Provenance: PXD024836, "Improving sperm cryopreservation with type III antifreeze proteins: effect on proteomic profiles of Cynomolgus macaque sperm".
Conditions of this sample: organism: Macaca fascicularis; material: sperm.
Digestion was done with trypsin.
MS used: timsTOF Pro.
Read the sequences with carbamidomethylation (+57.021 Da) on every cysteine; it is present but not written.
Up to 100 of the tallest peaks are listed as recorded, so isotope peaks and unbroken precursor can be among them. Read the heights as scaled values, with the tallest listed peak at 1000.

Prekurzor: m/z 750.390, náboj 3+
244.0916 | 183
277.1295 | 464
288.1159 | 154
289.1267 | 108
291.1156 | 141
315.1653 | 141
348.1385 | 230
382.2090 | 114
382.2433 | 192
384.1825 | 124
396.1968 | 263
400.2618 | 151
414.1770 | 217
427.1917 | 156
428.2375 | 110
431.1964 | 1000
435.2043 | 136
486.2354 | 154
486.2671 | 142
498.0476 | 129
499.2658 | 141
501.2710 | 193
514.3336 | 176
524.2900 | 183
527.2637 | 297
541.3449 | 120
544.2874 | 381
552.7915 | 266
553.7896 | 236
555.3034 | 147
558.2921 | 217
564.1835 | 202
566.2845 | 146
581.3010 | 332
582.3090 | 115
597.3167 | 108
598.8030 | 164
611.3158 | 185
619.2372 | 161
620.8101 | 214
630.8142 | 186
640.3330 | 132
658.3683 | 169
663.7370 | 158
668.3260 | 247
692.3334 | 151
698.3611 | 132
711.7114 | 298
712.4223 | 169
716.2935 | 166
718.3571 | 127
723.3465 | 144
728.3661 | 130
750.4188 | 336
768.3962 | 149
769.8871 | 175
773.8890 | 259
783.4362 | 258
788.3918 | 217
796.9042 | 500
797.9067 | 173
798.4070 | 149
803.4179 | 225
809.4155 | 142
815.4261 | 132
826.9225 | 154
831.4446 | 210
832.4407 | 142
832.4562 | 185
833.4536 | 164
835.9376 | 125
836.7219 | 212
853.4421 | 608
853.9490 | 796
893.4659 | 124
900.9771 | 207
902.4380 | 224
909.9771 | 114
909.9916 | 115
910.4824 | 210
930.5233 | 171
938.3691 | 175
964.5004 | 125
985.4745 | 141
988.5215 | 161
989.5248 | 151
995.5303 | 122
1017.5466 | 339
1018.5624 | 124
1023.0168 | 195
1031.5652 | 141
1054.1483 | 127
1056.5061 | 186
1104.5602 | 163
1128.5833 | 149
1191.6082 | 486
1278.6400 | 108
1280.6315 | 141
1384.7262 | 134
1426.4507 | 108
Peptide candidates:
- VCK(+43.01)ILGSGISSSSVLHGMVFK - 80%
- (+43.01)-VCKILGSGISSSSVLHGMVFK - 10%
Same sequence; the site is what is uncertain.
Precursor neutral mass: 2248.148 Da
What each peak is for the first candidate:
ion	m/z
int. LGSG	315.1653
b(3)-NH3	414.1770
b(3)	431.1964
int. GMVF	435.2043
b(9)++	486.2671
y(4)	524.2900
b(4)-NH3	527.2637
b(4)	544.2874
y(10)++	552.7915
y(5)	581.3010
y(5) isotope	582.3090
y(12)-H2O++	630.8142
b(5)-NH3	640.3330
y(6)	718.3571
y(15)++	768.3962
y(16)-NH3++	788.3918
y(16)++	796.9042
y(7)	831.4446
y(7) isotope	832.4407
y(17)++	853.4421
y(17)++ isotope	853.9490
y(18)-H2O++	900.9771
y(18)++	909.9916
y(8)	930.5233
y(19)++	995.5303
y(9)	1017.5466
y(10)	1104.5602
b(11)-NH3	1128.5833
y(11)	1191.6082
y(12)	1278.6400